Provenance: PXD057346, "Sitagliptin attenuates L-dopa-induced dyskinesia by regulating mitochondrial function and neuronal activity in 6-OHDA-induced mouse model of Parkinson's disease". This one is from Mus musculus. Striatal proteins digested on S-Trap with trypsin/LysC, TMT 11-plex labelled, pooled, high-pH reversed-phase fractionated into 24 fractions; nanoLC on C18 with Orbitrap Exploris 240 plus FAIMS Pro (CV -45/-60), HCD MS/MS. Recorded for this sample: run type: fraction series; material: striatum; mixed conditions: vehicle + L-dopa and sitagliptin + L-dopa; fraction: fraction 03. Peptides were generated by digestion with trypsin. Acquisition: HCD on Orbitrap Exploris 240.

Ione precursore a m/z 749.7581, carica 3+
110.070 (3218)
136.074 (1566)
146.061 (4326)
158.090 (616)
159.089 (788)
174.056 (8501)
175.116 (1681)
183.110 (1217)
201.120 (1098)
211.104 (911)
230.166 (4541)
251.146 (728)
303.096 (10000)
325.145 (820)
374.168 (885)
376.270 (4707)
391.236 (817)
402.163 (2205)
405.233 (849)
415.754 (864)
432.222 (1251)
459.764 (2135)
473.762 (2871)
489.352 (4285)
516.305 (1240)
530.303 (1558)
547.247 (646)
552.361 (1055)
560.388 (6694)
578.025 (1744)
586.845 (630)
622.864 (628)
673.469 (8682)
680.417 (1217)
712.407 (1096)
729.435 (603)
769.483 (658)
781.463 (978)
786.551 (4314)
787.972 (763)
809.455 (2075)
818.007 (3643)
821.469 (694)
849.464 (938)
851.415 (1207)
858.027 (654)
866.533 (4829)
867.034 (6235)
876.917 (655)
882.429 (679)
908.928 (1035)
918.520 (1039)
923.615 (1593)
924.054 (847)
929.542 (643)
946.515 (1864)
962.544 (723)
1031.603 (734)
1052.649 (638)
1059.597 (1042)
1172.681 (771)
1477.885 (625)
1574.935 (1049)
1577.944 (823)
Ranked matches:
* [+42.0106]-MEVNPPK[+229.1629]QEHLLALK[+229.1629], probability 0.99
Elemental formula: C96[13C]8H173N23[15N]2O27S; Monoisotopic mass: 2246.2863 Da; Share of listed intensity explained: 70%; Backbone bonds with an ion: 13 of 14; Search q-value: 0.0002
Assigned peaks:
- 110.070: immonium H
- 146.061: a1
- 174.056: b1
- 230.166: intact tag
- 251.146: internal-HL
- 303.096: b2
- 374.168: a3
- 376.270: y1
- 402.163: b3
- 489.352: y2
- 552.361: internal-PPK[+229.1629]
- 560.388: y3
- 673.469: y4
- 680.417: internal-PPK[+229.1629]Q
- 712.407: internal-PK[+229.1629]QE
- 769.483: y9²⁺
- 786.551: y5
- 809.455: internal-PPK[+229.1629]QE
- 818.007: y10²⁺
- 849.464: internal-PK[+229.1629]QEH
- 858.027: y11-NH3²⁺
- 866.533: y11²⁺
- 867.034: y11²⁺ 13C
- 923.615: y6
- 946.515: internal-PPK[+229.1629]QEH
- 962.544: internal-PK[+229.1629]QEHL
- 1052.649: y7